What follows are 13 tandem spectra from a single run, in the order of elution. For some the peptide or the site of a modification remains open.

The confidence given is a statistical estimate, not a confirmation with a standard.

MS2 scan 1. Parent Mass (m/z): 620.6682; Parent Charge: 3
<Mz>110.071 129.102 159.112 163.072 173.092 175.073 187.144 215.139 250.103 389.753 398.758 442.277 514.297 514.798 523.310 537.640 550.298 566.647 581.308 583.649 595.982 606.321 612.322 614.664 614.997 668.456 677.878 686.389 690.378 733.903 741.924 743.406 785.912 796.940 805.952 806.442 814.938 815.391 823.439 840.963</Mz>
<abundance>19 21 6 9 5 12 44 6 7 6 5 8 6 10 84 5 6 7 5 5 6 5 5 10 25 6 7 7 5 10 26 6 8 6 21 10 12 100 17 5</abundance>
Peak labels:
815.39	b7
523.31	y10^2
187.14	a2
741.92	b13^2
615.00	prec-NH3^3
805.95	b14^2
823.44	y15^2
175.07	SS internal
614.66	prec-H2O^3
514.80	y10-NH3^2
163.07	y2
250.10	y3
677.88	b12^2
550.30	b9^2
215.14	b2
743.41	y8-H2O
840.96	b15-NH3^2
Top candidate: TIAEERDKRLAAKQSSG
Conf.: 0.90
Elemental formula: C76H134N26O28; Matched intensity: 69%

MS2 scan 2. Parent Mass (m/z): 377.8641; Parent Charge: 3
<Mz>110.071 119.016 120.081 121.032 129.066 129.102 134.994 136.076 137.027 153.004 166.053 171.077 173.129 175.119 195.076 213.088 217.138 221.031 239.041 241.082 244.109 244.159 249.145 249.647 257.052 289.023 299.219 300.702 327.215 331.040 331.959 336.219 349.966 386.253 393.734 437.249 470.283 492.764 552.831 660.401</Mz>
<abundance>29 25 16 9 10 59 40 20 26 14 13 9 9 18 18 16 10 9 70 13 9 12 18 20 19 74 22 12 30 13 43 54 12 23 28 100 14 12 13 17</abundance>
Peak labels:
437.25	y8^2
336.22	y6^2
393.73	y7^2
175.12	y1
470.28	y4-NH3
241.08	b2-H2O
300.70	y5^2
244.16	y4^2
492.76	y9-H2O^2
Top candidate: EESDALGVRR
Conf.: 0.99
Elemental formula: C45H78N16O18; Matched intensity: 27%

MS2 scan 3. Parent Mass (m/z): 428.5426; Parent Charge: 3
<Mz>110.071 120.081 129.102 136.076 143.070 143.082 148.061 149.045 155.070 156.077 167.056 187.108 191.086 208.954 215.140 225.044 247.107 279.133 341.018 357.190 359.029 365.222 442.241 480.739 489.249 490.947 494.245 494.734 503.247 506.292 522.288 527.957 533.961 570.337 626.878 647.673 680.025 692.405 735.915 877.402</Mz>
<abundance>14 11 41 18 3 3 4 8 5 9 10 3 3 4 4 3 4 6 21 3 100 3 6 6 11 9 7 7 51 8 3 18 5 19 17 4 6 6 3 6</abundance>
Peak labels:
503.25	b11^2
136.08	immonium Y
120.08	immonium F
494.73	b11-NH3^2
494.25	b11-H2O^2
279.13	y2
357.19	b4
Top candidate: KGGNFGGRSSGPY
Conf.: 0.60
Next best: other, probability 0.40

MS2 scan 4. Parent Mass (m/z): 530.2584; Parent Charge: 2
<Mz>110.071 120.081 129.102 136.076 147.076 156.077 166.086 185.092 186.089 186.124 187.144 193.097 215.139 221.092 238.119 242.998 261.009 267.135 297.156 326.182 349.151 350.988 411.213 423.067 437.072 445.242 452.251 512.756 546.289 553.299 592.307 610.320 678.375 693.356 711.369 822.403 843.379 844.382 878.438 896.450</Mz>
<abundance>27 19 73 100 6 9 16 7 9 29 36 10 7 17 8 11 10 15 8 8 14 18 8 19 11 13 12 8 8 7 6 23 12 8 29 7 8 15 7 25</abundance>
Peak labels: no assignments
Top candidate: no reliable match

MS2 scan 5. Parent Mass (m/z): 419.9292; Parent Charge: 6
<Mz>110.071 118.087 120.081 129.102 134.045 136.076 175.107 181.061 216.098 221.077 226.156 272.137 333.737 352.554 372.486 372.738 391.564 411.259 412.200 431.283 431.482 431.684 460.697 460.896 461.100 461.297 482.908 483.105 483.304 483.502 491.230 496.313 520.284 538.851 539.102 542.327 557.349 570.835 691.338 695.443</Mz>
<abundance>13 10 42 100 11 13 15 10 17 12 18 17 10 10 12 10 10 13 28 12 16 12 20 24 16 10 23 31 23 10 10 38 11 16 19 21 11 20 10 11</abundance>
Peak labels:
120.08	immonium F
496.31	y14^3
216.10	b2
695.44	y13^2
557.35	y5
Top candidate: SQFPKAKLKPGAPLRPKLNPKKA
Conf.: 0.60
Next best: other, probability 0.40

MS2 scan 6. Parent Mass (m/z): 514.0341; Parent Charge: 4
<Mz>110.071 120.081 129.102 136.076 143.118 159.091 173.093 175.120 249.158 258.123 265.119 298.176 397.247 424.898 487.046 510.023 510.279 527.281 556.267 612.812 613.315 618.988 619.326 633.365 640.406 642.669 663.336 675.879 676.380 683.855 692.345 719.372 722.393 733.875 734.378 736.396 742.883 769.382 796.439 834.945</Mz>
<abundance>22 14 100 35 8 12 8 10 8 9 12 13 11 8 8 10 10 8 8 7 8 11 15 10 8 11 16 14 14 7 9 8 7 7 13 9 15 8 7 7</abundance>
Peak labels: no assignments
Top candidate: unassigned

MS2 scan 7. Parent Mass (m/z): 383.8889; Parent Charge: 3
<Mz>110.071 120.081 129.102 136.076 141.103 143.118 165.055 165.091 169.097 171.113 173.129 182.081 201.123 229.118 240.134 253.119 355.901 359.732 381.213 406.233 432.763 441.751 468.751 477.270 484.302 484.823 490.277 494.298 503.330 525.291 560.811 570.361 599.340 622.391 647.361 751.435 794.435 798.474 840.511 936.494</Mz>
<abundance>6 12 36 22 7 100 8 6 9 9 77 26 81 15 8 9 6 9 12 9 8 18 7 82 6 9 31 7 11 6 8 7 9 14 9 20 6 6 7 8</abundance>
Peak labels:
143.12	a2
477.27	y4-NH3
201.12	ID-CO internal
490.28	y8^2
182.08	y1
136.08	immonium Y
751.44	y6
229.12	ID internal
622.39	y5
381.21	y3
253.12	y2
171.11	b2
432.76	y7^2
494.30	y4
Top candidate: GIDLEKIKAY
Conf.: 0.99
Elemental formula: C53H88N12O16; Matched intensity: 59%

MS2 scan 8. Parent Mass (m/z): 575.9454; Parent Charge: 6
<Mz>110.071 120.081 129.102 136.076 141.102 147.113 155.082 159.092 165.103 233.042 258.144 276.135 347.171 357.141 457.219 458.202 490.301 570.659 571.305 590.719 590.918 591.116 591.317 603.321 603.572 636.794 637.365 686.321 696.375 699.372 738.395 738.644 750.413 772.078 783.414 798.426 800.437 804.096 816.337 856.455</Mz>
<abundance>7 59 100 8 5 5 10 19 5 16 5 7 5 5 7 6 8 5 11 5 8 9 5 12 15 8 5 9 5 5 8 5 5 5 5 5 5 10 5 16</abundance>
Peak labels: no assignments
Top candidate: no confident match

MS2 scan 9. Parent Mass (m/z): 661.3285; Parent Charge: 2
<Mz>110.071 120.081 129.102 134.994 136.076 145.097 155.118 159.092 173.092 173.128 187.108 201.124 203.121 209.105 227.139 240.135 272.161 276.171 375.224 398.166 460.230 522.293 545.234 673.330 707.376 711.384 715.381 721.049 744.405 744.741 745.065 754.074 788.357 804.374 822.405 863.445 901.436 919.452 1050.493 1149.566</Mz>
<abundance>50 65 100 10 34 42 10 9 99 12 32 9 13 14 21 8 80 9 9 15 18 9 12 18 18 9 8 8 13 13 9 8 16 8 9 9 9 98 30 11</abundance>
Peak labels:
173.09	b2
919.45	y8
272.16	b3
120.08	immonium F
145.10	a2
1050.49	y9
707.38	y6
460.23	y8^2
673.33	PDGQFK internal
398.17	PDGQ internal
545.23	PDGQF internal
1149.57	y10
822.41	y7
522.29	y4
901.44	y8-H2O
276.17	FK internal
375.22	y3
Top candidate: TAVMPDGQFKDI
Conf.: 0.99
Elemental formula: C58H92N14O19S; Matched intensity: 57%

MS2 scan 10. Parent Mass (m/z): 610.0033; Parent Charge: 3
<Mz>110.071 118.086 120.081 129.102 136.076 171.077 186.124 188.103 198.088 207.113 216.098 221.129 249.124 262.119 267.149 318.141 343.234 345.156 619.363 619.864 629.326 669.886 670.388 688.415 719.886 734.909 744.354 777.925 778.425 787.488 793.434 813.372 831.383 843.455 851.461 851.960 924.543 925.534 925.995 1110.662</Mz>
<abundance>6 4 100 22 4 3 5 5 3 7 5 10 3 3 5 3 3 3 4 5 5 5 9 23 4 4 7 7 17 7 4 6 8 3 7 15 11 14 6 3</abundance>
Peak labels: no assignments
Top candidate: unidentified

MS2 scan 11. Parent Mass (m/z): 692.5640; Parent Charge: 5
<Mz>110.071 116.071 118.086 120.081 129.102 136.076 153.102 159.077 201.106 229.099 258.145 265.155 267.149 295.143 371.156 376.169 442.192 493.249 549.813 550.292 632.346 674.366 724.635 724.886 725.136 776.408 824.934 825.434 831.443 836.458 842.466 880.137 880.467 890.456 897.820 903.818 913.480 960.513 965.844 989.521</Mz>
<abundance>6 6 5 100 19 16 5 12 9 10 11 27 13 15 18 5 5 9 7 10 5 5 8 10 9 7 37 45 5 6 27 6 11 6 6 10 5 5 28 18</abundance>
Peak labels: no assignments
Top candidate: no reliable match

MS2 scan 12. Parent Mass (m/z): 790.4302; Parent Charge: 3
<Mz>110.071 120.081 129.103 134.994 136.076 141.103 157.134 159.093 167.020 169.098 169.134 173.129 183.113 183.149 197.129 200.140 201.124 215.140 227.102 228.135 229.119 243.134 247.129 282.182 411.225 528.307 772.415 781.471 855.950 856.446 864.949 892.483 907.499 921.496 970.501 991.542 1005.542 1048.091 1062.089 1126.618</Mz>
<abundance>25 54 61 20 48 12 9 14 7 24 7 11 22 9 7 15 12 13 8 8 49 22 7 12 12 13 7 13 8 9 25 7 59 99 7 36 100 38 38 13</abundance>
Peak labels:
1005.54	b19^2
921.50	b17^2
120.08	immonium F
229.12	y2-H2O
1062.09	b20^2
864.95	b16^2
169.10	PA internal
183.11	SL-H2O internal
243.13	LE internal
200.14	a2
528.31	y5
1126.62	b21^2
215.14	TL internal
282.18	LPA internal
411.23	PALE internal
141.10	PA-CO internal
201.12	SL internal
173.13	SL-CO internal
856.45	b16-NH3^2
228.14	b2
855.95	b16-H2O^2
247.13	y2
197.13	TL-H2O internal
Top candidate: NLGMNRLNTLPRGFGSLPALEV
Conf.: 0.90
Elemental formula: C104H173N31O30S; Matched intensity: 61%

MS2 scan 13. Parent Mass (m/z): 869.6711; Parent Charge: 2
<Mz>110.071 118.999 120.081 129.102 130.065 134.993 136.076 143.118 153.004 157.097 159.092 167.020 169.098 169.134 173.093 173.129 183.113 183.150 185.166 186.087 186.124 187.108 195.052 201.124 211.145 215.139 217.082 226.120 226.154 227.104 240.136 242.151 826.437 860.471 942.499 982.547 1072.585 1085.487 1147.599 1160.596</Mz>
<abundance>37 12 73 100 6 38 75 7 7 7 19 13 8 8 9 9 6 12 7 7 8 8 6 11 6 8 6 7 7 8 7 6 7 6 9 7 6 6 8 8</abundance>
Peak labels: no assignments
Top candidate: unassigned

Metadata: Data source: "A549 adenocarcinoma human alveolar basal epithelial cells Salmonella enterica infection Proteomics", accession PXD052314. The study covers Escherichia coli and Homo sapiens. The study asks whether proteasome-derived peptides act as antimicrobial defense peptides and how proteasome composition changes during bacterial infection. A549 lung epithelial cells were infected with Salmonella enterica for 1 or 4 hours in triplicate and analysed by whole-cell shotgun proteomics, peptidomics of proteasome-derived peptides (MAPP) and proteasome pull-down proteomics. Conditions of this sample: strain: A549; material: cells. The spectra come from peptides that were not subjected to protease digestion. Setup: Orbitrap Exploris 480, HCD.